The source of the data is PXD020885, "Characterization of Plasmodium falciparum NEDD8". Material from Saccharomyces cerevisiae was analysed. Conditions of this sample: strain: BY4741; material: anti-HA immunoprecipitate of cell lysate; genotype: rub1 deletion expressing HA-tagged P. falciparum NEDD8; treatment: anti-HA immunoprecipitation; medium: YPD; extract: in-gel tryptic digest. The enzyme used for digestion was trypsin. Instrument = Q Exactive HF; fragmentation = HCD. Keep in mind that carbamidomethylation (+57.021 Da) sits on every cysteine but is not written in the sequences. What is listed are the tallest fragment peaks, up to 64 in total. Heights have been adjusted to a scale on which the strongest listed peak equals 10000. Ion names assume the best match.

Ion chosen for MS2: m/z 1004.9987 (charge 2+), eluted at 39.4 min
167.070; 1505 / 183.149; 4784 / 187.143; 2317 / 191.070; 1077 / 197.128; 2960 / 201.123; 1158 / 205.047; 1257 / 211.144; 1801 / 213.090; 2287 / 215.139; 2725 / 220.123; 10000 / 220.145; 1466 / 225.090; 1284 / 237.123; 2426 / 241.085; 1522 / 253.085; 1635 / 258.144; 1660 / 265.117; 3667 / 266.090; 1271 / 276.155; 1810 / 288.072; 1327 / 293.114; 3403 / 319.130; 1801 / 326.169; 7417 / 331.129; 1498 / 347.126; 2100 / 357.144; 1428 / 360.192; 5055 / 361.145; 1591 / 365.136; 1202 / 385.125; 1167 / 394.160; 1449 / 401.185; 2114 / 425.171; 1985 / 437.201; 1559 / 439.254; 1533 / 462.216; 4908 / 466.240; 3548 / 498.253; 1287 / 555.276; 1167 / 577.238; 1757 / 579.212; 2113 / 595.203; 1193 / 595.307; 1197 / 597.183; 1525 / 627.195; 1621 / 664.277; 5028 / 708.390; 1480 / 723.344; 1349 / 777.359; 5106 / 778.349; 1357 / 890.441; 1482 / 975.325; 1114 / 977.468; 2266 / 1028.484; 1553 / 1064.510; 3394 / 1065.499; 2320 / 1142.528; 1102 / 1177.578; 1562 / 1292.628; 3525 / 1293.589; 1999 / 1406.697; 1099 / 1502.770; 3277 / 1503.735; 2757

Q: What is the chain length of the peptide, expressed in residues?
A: A total of 18 residues.

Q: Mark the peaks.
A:
187.143	a2+
197.128	b2-H2O+
215.139	b2+
258.144	y2-H2O+
276.155	y2+
326.169	internal-PID
360.192	b3-H2O+
394.160	internal-TYE
439.254	internal-PIDL
462.216	y4+
577.238	y5+
664.277	y6+
777.359	y7+
890.441	y8+
977.468	y9+
1064.510	y10+
1177.578	y11+
1292.628	y12+
1502.770	y14+

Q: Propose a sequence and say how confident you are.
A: LTYEPIDLSSILSDGEEK (99%)

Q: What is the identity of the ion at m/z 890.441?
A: The ion observed at m/z 890.441 is y8+. It represents the last 8 residues (ILSDGEEK), charge 1+.

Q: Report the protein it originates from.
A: Protein SCP160 (SCP160, P06105), residues 1100 to 1117.

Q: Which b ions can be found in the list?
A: b2.